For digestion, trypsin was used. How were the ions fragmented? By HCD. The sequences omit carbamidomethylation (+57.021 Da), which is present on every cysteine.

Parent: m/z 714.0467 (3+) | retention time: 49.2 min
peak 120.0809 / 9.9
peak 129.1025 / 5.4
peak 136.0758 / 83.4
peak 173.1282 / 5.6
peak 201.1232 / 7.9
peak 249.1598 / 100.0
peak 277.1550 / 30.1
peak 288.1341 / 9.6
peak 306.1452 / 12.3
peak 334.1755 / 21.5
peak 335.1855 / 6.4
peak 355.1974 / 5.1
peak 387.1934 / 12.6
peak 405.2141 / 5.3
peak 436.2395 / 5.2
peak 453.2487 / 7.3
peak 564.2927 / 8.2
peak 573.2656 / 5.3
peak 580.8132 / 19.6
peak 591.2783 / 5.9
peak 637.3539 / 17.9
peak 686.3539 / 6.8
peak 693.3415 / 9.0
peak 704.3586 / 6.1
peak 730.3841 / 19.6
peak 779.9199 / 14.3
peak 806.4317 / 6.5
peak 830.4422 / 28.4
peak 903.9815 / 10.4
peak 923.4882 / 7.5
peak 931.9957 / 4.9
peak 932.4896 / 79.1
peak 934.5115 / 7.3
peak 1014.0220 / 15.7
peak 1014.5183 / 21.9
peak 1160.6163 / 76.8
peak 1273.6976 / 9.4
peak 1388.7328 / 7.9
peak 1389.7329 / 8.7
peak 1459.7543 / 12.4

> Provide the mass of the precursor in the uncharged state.
Neutral mass: 2139.118 Da; formula: (m/z − 1.00728) × 3.

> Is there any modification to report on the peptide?
The answer is yes: deamidation on N8.

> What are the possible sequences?
LYGFTVAN[Deamidated]IPEKIEQTSTK
Probability: 99%
Runners-up: none close

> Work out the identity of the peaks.
mz,ion
249.1598,a2
136.0758,Y immonium
932.4896,y17²⁺
1160.6163,y10
277.1550,b2
830.4422,y15²⁺
1014.5183,y18²⁺ isotope
334.1755,b3
730.3841,y13²⁺
580.8132,y10²⁺
637.3539,y11²⁺
1014.0220,y18²⁺
779.9199,y14²⁺
1459.7543,y13
306.1452,internal GFT
903.9815,y16²⁺
120.0809,F immonium
288.1341,internal GFT-H2O
1273.6976,y11
693.3415,y6
1389.7329,y12 isotope
564.2927,y5
1388.7328,y12
201.1232,internal TV
923.4882,y17-H2O²⁺
934.5115,y8
686.3539,y12-NH3²⁺
806.4317,y7
173.1282,internal TV-CO
129.1025,y1-H2O
405.2141,internal GFTV
436.2395,y4
355.1974,internal PEK

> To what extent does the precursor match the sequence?
Calc. m/z 714.0439, error +3.9 ppm.

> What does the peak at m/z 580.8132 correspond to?
The annotation at m/z 580.8132 is y10²⁺, which stands for the last 10 residues (PEKIEQTSTK), charge 2+.

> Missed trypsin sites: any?
1; cleavage was missed after K12.

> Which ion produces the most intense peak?
At m/z 249.1598: a2, corresponding to the first 2 residues (LY), charge 1+, minus CO.